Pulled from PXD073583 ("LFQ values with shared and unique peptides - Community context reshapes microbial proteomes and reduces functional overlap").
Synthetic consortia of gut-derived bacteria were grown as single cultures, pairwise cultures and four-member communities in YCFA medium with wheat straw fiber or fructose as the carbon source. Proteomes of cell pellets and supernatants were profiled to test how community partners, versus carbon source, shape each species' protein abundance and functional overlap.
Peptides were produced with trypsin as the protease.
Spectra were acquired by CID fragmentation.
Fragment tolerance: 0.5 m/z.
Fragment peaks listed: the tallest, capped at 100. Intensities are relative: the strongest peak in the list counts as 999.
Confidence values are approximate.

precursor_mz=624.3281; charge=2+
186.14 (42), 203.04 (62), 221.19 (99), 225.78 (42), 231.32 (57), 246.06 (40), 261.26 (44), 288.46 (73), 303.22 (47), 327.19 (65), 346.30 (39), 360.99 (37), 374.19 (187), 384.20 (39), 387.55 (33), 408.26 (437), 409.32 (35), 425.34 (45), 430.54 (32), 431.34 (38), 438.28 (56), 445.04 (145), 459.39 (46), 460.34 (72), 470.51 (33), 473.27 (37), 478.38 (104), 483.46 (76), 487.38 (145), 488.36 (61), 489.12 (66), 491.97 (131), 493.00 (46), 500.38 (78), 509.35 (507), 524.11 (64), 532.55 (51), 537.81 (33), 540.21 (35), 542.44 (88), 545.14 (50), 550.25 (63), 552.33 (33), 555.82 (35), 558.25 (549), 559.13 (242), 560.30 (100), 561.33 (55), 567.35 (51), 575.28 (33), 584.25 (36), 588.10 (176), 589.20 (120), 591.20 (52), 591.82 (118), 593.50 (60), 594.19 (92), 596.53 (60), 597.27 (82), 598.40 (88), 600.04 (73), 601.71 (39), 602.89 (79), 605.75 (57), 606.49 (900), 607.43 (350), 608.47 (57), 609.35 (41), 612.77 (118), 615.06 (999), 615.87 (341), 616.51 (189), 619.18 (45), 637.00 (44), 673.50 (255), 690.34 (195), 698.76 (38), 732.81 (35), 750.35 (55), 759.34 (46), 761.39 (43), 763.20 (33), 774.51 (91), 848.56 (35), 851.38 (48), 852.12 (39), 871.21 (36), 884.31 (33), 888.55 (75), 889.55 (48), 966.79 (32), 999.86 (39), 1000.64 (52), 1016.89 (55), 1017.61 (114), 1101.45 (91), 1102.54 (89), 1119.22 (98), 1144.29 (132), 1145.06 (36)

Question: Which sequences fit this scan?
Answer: MVENTDAIARK
Match confidence: 0.90

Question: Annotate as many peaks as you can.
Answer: 303.22 = y_2 +RK; 374.19 = y_3 +A; 487.38 = y_4 +I; 673.50 = y_6 +DA; 774.51 = y_7 +T; 888.55 = y_8 +N; 445.04 = y_8++; 1017.61 = y_9 +E; 509.35 = y_9++; 575.28 = b_5; 690.34 = b_6 +D; 761.39 = b_7 +A; 1101.45 = b_10 +IAR; 558.25 = y_5 or b_5-NH3; 615.06 = precursor-H2O++; 488.36 = y_4 13C; 889.55 = y_8 13C

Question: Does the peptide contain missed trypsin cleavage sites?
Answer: Cleavage was missed after R10, for a total of 1.

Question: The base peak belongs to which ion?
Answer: m/z: 615.06 | Ion: precursor-H2O++ | Description: the whole peptide after loss of water

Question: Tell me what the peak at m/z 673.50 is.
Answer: m/z 673.50 is due to y_6, that is, the last 6 residues (DAIARK), charge 1+.

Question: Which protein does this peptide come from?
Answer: Putative endopeptidase (SAMN02745229_03745, A0A1M6EM26, Butyrivibrio fibrisolvens), residues 233 to 243.